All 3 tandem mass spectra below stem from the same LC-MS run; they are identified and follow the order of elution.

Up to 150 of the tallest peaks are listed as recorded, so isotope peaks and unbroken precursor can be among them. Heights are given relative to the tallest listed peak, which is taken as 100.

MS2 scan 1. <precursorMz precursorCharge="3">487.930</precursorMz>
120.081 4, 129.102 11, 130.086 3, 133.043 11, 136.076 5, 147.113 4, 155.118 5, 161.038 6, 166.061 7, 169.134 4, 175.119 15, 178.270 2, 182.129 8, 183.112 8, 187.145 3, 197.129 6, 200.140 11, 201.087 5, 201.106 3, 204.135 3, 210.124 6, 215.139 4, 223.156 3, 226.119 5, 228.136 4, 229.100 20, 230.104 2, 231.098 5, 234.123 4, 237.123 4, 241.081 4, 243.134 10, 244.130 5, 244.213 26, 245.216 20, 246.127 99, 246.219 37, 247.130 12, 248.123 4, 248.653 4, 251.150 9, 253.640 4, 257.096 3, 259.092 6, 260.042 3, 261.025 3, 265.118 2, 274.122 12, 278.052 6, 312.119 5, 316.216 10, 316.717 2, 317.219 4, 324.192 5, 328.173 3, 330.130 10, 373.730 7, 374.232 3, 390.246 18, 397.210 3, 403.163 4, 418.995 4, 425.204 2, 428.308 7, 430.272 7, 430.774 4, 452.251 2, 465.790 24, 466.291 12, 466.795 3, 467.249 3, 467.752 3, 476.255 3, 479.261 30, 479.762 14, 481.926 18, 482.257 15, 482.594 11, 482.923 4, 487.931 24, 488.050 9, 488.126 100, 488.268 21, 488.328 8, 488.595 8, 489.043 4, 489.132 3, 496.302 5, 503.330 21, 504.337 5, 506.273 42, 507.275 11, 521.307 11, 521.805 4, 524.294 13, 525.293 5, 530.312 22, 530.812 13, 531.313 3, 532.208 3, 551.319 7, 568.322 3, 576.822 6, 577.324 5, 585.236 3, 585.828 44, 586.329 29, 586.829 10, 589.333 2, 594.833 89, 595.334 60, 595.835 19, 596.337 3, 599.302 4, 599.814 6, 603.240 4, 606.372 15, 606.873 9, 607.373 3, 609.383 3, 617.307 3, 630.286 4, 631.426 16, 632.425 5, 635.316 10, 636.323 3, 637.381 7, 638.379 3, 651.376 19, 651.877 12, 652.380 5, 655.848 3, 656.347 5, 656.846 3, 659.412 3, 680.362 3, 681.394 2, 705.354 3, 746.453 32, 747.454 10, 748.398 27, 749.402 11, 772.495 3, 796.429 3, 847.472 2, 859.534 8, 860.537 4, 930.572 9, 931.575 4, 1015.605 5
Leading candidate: C[+57.0215]IEEAIDKLSKR
Reliability: confident
Alternatives: n/a
Peak labels:
a2: 246.127
y10++: 594.833
y10++ isotope: 595.334
y10-H2O++: 585.828
y6: 746.453
y10-H2O++ isotope: 586.329
y8++: 465.790
precursor+++: 487.931
y9++: 530.312
y4: 503.330
precursor+++ isotope: 488.268
y10++ 2nd isotope: 595.835
y11++: 651.376
precursor-H2O+++: 481.926
y3: 390.246
y5: 631.426
precursor-H2O+++ isotope: 482.257
y1: 175.119
y9++ isotope: 530.812
b2: 274.122
a2 isotope: 247.130
y11++ isotope: 651.877
y8++ isotope: 466.291
y9-H2O++: 521.307
a1: 133.043
precursor-H2O+++ 2nd isotope: 482.594
y6 isotope: 747.454
internal-EEA: 330.130
internal-IE: 243.134
y10-H2O++ 2nd isotope: 586.829
y5++: 316.216
y8: 930.572
y7: 859.534
y7++: 430.272
y6++: 373.730
internal-EE: 259.092
y4 isotope: 504.337
y11++ 2nd isotope: 652.380
internal-EE-CO: 231.098
y5 isotope: 632.425
internal-EA: 201.087
internal-DK: 244.130
internal-EEA-H2O: 312.119
y9-H2O++ isotope: 521.805
internal-EE-H2O: 241.081
y7 isotope: 860.537
internal-IE-CO: 215.139
b5: 603.240
b3: 403.163
y7++ isotope: 430.774
y8 isotope: 931.575
y9++ 2nd isotope: 531.313
y10++ 3rd isotope: 596.337
b5-H2O: 585.236
y6++ isotope: 374.232
y8++ 2nd isotope: 466.795
b4: 532.208
y5++ isotope: 316.717
Probably co-isolated: QVLEPSFR [z=2] - b2 228.136, y4 506.273, y5 635.316, y6 748.398, y7 847.472

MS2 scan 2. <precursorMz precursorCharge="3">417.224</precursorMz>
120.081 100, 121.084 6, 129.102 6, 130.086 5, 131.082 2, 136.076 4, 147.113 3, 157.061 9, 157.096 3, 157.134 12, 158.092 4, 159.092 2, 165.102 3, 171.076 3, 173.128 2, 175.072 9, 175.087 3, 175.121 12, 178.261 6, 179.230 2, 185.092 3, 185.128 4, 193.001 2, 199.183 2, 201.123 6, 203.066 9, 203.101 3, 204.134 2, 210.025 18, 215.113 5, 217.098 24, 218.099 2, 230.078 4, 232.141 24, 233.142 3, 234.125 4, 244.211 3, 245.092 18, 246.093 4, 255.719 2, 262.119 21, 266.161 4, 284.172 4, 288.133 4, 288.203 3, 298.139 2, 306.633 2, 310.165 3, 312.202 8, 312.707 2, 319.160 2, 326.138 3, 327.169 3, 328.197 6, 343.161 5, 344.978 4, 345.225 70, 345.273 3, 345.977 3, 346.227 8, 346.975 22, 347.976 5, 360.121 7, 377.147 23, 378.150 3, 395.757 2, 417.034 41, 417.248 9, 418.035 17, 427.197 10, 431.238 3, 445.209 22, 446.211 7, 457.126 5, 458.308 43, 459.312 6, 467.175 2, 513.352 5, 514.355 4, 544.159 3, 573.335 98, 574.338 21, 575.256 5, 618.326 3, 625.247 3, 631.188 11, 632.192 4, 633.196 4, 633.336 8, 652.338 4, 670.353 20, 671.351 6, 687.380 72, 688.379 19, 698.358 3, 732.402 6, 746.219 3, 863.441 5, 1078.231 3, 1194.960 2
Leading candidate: ALTTMVTTFHK
Reliability: confident
Alternatives: n/a
Peak labels:
immonium F: 120.081
a2: 157.134
y5: 633.336
immonium F isotope: 121.084
y1-H2O: 129.102
y6: 732.402
y7: 863.441
y1-NH3: 130.086
b2: 185.128
y2: 284.172
y2-H2O: 266.161
y3: 431.238
y1: 147.113
Probably co-isolated: FNDILGR [z=2] - y2 232.141, b2 262.119, y3 345.225, b3 377.147, y4 458.308, y5 573.335, y6 687.380

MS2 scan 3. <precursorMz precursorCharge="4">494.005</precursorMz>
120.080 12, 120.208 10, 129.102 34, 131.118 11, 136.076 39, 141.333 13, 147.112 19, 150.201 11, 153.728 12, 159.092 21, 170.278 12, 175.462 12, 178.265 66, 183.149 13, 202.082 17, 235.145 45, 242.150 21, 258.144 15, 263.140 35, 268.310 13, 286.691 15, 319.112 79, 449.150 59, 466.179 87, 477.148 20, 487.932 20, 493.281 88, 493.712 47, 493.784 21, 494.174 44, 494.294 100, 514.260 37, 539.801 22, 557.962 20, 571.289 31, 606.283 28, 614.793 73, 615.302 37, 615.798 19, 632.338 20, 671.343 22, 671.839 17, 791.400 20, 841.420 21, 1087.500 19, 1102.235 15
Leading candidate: YVLQQLSNWQDAHSKR
Reliability: probable
Alternatives: n/a
Peak labels:
y10++: 614.793
a2: 235.145
immonium Y: 136.076
b5-NH3: 615.302
y8++: 514.260
b2: 263.140
y9++: 571.289
y10-NH3++: 606.283
y11++: 671.343
immonium W: 159.092
y7: 841.420
b5: 632.338
y11++ isotope: 671.839

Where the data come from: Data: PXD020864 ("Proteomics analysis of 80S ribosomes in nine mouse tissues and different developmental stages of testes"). Species sampled: Mus musculus. Recorded for this sample: material: brain; time: adult; extract: 80S ribosome (monosome) proteins. Proteins were subjected to digestion with trypsin. Instrument: Orbitrap Fusion Lumos, HCD.